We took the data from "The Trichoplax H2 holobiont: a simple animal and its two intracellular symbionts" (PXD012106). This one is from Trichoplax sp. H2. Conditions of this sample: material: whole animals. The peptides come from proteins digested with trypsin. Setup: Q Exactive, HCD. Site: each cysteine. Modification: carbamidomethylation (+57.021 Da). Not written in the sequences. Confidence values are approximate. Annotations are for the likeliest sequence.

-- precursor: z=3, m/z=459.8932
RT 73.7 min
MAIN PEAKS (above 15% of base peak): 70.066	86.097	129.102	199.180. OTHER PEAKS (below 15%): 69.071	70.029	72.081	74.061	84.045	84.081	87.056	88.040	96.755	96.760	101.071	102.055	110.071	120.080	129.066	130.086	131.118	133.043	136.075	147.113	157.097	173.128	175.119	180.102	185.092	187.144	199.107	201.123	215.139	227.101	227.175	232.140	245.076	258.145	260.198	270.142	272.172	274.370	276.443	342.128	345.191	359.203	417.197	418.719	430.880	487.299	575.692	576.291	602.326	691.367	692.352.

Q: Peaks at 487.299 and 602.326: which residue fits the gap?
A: It works out to 115.027, which fits aspartate (D) (residue mass 115.027).

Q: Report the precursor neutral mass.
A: The calculation (m/z − 1.00728) × 3 returns 1376.658 Da.

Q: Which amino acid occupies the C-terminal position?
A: Arginine, written R.

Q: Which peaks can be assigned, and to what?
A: 175.119 (y_1 +R); 272.172 (y_2 +P); 359.203 (y_3 +S); 487.299 (y_4 +K); 602.326 (y_5 +D); 418.719 (y_7^2+ +YA); 430.880 (y_11^3+); 185.092 (b_2 +SP); 157.097 (a_2); 199.107 (PE-CO internal); 227.101 (PE internal); 245.076 (ED internal); 342.128 (PED internal); 70.066 (imm P); 84.045 (imm E-H2O); 84.081 (imm K-NH3); 86.097 (imm L/I); 88.040 (imm D); 102.055 (imm E); 136.075 (imm Y)

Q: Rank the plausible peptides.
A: SPEDLYADKSPR
Posterior probability: 0.99